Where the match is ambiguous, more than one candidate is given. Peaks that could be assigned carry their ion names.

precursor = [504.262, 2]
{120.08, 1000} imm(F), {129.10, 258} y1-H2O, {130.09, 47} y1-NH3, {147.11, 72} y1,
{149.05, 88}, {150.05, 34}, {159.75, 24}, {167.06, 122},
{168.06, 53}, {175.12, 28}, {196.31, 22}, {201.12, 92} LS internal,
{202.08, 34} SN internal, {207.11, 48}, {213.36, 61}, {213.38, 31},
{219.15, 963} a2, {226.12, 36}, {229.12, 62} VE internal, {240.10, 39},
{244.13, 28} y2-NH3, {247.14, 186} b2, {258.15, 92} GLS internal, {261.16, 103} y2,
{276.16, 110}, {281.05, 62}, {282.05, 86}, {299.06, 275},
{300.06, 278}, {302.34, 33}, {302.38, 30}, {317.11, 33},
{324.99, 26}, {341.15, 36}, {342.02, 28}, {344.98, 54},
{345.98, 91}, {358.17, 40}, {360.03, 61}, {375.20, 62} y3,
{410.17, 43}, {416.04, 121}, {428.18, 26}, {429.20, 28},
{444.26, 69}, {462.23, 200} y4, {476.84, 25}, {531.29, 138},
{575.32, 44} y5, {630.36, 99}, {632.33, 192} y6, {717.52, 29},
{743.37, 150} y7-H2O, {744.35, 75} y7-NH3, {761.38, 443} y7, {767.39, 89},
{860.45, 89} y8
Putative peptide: FVEGLSNNK
Certainty: confident
Alternative assignments: nothing close
Mods: none; Calculated monoisotopic mass: 1006.5084 Da; Bond coverage: 8 of 8; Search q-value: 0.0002

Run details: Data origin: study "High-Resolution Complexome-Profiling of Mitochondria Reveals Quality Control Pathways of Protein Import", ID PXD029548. The sample comes from Saccharomyces cerevisiae. Complexome profiling of yeast mitochondria: digitonin-solubilised mitochondrial protein assemblies were separated by blue native gel electrophoresis, the gel lane was cryo-sliced into 0.3 mm slices and each slice was analysed by quantitative LC-MS to build abundance-mass profiles for the mitochondrial proteome. The profiles were used to find assemblies and quality-control factors at the protein import gate. The sample: material: isolated mitochondria; extract: digitonin-solubilised protein complexes, blue native gel slice; fraction: gel slice 113. Peptides were produced with trypsin as the protease. These spectra were measured on Orbitrap Exploris 480.